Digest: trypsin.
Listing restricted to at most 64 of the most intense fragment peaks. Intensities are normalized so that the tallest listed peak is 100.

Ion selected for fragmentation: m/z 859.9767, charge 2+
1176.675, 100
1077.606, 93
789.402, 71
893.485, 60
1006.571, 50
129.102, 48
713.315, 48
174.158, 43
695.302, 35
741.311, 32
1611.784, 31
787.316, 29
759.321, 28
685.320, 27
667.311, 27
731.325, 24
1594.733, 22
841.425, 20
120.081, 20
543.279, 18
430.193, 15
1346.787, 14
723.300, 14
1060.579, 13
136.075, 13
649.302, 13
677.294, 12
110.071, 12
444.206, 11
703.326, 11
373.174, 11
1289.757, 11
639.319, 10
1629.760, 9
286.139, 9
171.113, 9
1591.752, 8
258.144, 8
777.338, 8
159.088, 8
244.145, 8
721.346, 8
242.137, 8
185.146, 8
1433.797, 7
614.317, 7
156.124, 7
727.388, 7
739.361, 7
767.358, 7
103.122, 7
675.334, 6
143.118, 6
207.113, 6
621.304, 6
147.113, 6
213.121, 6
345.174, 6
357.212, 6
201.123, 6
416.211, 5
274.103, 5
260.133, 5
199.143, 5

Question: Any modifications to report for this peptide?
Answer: No, none.

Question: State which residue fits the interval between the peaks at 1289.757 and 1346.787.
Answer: The separation is 57.030, consistent with glycine (G) at residue mass 57.021.

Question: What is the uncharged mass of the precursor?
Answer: The m/z less the proton mass (1.00728), all multiplied by 2, is 1717.939 Da.

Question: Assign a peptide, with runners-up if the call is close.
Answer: VADSGIVALSYQQVLR
Estimated probability: 99%
Competing matches: nothing close

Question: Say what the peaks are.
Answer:
y7	893.485
y8	1006.571
y9	1077.606
y10	1176.675
y11	1289.757
y12	1346.787
y13	1433.797
b2	171.113
b3	286.139
b4	373.174
b5	430.193
b6	543.279
y9-NH3	1060.579
a2	143.118
a3	258.144
int ADS	274.103
int SGIV	357.212
Y immonium	136.075

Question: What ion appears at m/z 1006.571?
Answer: m/z 1006.571 is labelled y8, which refers to the last 8 residues (LSYQQVLR), charge 1+.